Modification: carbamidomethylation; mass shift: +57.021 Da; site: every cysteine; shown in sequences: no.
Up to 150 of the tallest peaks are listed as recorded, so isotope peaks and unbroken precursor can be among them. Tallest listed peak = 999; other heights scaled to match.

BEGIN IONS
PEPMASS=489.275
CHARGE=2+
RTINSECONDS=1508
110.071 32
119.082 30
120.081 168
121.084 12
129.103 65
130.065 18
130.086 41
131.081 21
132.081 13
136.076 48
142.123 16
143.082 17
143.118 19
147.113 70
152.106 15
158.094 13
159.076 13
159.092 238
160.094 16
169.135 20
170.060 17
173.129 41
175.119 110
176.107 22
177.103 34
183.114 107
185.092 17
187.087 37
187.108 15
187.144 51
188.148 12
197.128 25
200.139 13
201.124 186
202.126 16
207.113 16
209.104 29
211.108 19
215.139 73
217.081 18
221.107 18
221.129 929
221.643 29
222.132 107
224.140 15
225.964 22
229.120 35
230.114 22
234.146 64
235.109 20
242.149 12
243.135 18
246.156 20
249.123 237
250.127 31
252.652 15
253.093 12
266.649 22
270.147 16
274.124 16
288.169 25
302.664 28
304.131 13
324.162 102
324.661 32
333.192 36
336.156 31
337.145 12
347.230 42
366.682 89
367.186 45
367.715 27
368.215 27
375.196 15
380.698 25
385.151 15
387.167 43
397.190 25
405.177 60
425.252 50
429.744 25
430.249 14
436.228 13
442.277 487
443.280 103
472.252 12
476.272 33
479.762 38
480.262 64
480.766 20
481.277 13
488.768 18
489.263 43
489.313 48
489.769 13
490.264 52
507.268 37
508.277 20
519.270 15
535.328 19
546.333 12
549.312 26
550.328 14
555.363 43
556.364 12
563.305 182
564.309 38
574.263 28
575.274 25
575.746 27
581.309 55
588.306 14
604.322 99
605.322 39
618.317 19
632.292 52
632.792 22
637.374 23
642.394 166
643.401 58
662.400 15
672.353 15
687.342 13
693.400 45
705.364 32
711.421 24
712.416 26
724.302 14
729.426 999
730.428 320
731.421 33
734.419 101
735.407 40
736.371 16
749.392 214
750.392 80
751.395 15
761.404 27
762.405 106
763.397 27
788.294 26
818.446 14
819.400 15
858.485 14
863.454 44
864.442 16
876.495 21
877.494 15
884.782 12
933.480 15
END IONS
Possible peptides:
1) TFSSIPVAR | 99%
Calculated mass: 976.5342 Da
Explained intensity: 53%
Cleavages seen: 7 of 8
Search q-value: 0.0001
Measured neutral mass: 976.535 Da
Peak identities: 120.08: Imm-F | 121.08: Imm-F+i | 158.09: y1-NH3 | 169.14: internal PV-CO | 173.13: internal SI-CO | 175.12: y1 | 183.11: internal SI-H2O | 197.13: internal PV | 201.12: internal SI | 202.13: internal SI+i | 207.11: internal FS-CO | 221.13: a2 | 221.64: y4(2+) | 222.13: a2+i | 235.11: internal FS | 246.16: y2 | 249.12: b2 | 250.13: b2+i | 336.16: b3 | 405.18: b4-H2O | 425.25: y4-NH3 | 429.74: y8-H2O(2+) | 430.25: y8-H2O(2+)+i | 442.28: y4 | 443.28: y4+i | 555.36: y5 | 556.36: y5+i | 642.39: y6 | 643.40: y6+i | 711.42: y7-H2O | 729.43: y7 | 730.43: y7+i | 858.49: y8-H2O | 876.50: y8
Looks chimeric with: TQSILFNR [z=2] - 230.11: b2 | 436.23: y3 | 549.31: y4 | 662.40: y5 | 877.49: y7

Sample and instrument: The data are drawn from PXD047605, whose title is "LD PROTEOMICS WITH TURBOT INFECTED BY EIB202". The analysed material came from Scophthalmus maximus. Conditions of this sample: material: liver lipid droplets; time: 48 hours post-injection; treatment: PBS injection (control). Proteins were digested with trypsin. The instrument was Q Exactive HF, and the fragmentation method was HCD.